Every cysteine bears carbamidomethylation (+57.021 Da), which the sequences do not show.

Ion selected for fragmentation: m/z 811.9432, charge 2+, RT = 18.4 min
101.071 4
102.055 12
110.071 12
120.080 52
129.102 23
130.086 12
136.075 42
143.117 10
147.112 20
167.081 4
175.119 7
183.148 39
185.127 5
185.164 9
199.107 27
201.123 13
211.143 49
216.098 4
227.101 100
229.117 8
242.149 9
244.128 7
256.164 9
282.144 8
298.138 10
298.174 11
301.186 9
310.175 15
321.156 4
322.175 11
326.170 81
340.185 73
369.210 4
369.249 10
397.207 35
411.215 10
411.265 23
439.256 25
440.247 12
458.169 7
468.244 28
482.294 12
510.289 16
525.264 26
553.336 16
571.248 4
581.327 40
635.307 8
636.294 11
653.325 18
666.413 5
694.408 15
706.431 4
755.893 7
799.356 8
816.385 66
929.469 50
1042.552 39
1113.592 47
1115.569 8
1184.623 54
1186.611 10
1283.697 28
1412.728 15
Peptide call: LPEVAALIYQNTYK (99%)
PTMs: none; Calculated mass: 1621.8716 Da; Precursor error: +0.2 ppm; Share of listed intensity explained: 83%; Bonds covered: 11 of 13; Source protein: Citrate synthase, mitochondrial (cs, Q553V1); Protein's organism: Dictyostelium discoideum; Precursor neutral mass: 1621.872 Da; Residues the ladder does not order: L1-P2, N11-T12
Assignments:
  101.071 imm. Q
  102.055 imm. E
  129.102 y(1)-18
  130.086 y(1)-17
  136.075 imm. Y
  147.112 y(1)
  183.148 a(2)
  185.127 int(AL)
  199.107 int(PE-28)
  201.123 int(EV-28)
  211.143 b(2)
  216.098 int(NT)
  227.101 int(PE)
  229.117 int(EV)
  242.149 int(VAA)
  256.164 int(AAL)
  310.175 y(2)
  322.175 b(3)-18
  326.170 int(PEV)
  340.185 b(3)
  369.249 int(AALI)
  397.207 int(PEVA)
  439.256 b(4)
  468.244 int(PEVAA)
  482.294 a(5)
  510.289 b(5)
  525.264 y(4)
  553.336 a(6)
  581.327 b(6)
  635.307 y(5)-18
  636.294 y(5)-17
  653.325 y(5)
  666.413 a(7)
  694.408 b(7)
  799.356 y(6)-17
  816.385 y(6)
  929.469 y(7)
  1042.552 y(8)
  1113.592 y(9)
  1184.623 y(10)
  1283.697 y(11)
  1412.728 y(12)

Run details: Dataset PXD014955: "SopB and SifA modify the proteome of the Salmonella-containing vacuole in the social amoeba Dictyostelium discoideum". Organisms in this study: Dictyostelium discoideum and Salmonella enterica subsp. enterica serovar Typhimurium str. 14028S. Sample conditions: fraction: gel slice 6. Digestion of the proteins employed trypsin. Instrument and fragmentation method: Q Exactive, HCD.